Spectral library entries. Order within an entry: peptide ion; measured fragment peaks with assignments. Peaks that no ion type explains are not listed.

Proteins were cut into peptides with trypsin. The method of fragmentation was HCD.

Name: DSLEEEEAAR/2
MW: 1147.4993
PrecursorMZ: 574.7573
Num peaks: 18
173.13 111 int SL-CO
175.07 151 a2
175.12 221 y1
185.05 53 b2-H2O
201.12 80 int SL
203.07 183 b2
215.14 150 int LE-CO
243.13 187 int LE
246.15 68 y2
298.14 350 b3-H2O
316.15 93 b3
317.19 124 y3
446.24 206 y4
686.31 95 y6-H2O
704.32 849 y6
815.35 238 y7-H2O
833.36 999 y7
946.45 225 y8
How sure: confident

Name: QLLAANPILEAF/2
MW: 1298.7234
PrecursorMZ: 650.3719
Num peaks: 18
120.08 940 imm(F)
166.09 999 y1
183.15 253 int PI-CO
211.14 145 int PI
214.15 89 a2
215.14 162 int LE-CO
237.12 506 y2
242.15 232 b2
243.13 615 int LE
338.21 168 b3-NH3
409.24 217 b4-NH3
453.27 140 int PILE
593.34 248 b6-H2O
594.33 296 b6-NH3
611.35 877 b6
708.41 161 b7
803.47 221 b8-H2O
821.48 350 b8
How sure: confident

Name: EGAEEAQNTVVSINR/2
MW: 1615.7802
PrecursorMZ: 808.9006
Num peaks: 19
175.12 425 y1
201.09 307 int AE
216.10 203 int NT
241.08 214 int EE-H2O
258.11 222 b3
259.09 265 int EE
289.16 342 y2
330.13 177 int AEE
369.14 338 b4-H2O
489.28 979 y4
498.18 268 b5-H2O
588.35 597 y5
687.42 312 y6
788.47 355 y7
902.51 794 y8
1013.54 192 y9-NH3
1030.56 670 y9
1101.60 999 y10
1230.64 382 y11
How sure: confident

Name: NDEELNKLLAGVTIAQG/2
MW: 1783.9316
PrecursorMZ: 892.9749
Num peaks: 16
186.09 787 y2-H2O
187.07 812 y2-NH3
204.10 999 y2
228.13 307 int AGV
230.08 463 b2
258.11 476 y3-NH3
275.13 868 y3
488.16 427 b4
489.27 316 y5
599.31 397 b11++
690.36 538 b13-H2O++
699.37 371 b13++
956.46 669 b8
1069.55 917 b9
1140.59 646 b10
1197.60 463 b11
How sure: confident

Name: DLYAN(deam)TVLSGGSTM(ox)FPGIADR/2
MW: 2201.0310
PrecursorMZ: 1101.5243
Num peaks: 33
136.08 321 imm(Y)
175.12 358 y1
201.12 159 a2
229.12 199 b2
235.11 85 int YA
290.14 122 y2
350.14 102 int YAN(deam)
361.18 424 y3
392.18 324 b3
463.22 205 b4
531.28 84 y5
578.24 100 b5
628.34 999 y6
661.28 268 b6-H2O
679.29 214 b6
760.35 335 b7-H2O
775.41 359 y7
778.36 150 b7
873.43 132 b8-H2O
922.45 115 y8
1023.50 124 y9
1103.54 150 y11-CH4SO
1110.52 192 y10
1160.57 357 y12-CH4SO
1167.54 284 y11
1224.56 622 y12
1247.60 510 y13-CH4SO
1311.60 870 y13
1360.68 517 y14-CH4SO
1424.68 828 y14
1459.75 112 y15-CH4SO
1523.75 172 y15
1624.79 117 y16
How sure: confident

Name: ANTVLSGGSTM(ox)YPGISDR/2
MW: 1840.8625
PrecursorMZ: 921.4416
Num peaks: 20
136.08 280 imm(Y)
175.12 408 y1
186.09 177 b2
201.12 265 int TV
216.10 96 int NT
269.12 772 b3-H2O
287.13 756 b3
368.19 510 b4-H2O
377.18 489 y3
386.20 252 b4
644.34 999 y6
807.40 398 y7
1135.54 159 y11-CH4SO
1142.52 101 y10
1192.56 295 y12-CH4SO
1199.55 228 y11
1256.55 573 y12
1279.58 557 y13-CH4SO
1343.59 831 y13
1456.67 562 y14
How sure: confident